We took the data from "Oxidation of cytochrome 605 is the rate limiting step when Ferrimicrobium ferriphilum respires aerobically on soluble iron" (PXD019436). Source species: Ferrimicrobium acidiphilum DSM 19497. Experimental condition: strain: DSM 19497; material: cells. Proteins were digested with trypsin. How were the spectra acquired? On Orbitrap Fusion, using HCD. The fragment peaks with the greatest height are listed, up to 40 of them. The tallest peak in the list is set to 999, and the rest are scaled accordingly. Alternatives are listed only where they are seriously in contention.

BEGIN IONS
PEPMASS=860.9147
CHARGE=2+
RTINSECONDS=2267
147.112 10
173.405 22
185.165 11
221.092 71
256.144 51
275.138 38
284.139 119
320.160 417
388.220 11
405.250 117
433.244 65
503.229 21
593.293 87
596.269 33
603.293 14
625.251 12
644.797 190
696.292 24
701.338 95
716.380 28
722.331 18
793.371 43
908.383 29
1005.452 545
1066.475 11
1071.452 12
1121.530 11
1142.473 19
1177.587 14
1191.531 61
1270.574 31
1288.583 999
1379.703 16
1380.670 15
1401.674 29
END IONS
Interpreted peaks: y1+ +K at 147.112, y5+ at 593.293, y6+ +E at 722.331, y7+ +A at 793.371, y9+ +PD at 1005.452, y9++ at 503.229, y10+ +W at 1191.531, y10++ at 596.269, y11+ +P at 1288.583, y11++ at 644.797, y12+ +I at 1401.674, y12++ at 701.338, b2+ +YG at 221.092, b3+ +V at 320.160, b4+ +I at 433.244, b6+ +PW at 716.380, y11-H2O+ at 1270.574, a4+ at 405.250, internal PW-CO at 256.144, internal PW at 284.139
Proposed sequence: YGVIPWPDAEPDYAK
Confidence: near certain, 99%
PTMs: none
Chemical formula: C82H113N17O24
Calculated mass: 1719.8144 Da
Error: +0.2 ppm
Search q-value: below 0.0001
Protein match: Carboxymethylenebutenolidase (clcD1, A0A0D8FWP9)
Location: 135-149
Organism: Ferrimicrobium acidiphilum